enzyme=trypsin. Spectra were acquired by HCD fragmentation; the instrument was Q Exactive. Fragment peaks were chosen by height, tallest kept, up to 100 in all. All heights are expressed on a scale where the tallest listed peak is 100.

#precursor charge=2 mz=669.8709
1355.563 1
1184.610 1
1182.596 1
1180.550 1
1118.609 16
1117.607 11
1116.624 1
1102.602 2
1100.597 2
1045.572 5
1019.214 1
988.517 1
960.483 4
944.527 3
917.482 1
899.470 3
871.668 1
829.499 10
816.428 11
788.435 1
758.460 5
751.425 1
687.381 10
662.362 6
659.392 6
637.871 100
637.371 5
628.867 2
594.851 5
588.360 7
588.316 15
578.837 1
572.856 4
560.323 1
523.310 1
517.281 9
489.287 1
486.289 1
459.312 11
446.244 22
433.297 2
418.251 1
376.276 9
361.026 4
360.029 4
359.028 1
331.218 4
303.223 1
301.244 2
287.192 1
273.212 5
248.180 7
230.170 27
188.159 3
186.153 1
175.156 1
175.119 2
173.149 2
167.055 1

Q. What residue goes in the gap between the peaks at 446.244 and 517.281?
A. The two peaks differ by 71.037; this matches alanine (A), residue mass 71.037.

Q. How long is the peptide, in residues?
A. 8 residues.

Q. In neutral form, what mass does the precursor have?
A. First m/z − 1.00728, then × 2: 1337.727 Da.

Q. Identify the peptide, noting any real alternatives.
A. (+229.16)-TDAAVEM(+15.99)K(+229.16)
Match confidence: firm, 99%
Also possible: nothing close

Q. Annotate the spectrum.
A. 637.87: prec-CH4SO^2+; 230.17: intact tag; 446.24: b(2); 588.32: b(4); 816.43: b(6); 459.31: y(2)-CH4SO; 687.38: b(5); 829.50: y(6)-CH4SO; 517.28: b(3); 376.28: y(1); 659.39: a(5); 758.46: y(5)-CH4SO; 331.22: b(1); 944.53: y(7)-CH4SO; 899.47: b(7)-CH4SO; 560.32: a(4); 303.22: a(1); 418.25: a(2); 788.44: a(6); 523.31: y(2); 751.43: y(4); 489.29: a(3)

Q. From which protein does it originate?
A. Drebrin (DBN1, Q16643), residues 166 to 173.

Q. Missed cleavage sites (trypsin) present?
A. No missed cleavages.

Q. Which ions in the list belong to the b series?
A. b1, b2, b3, b4, b5 and b6.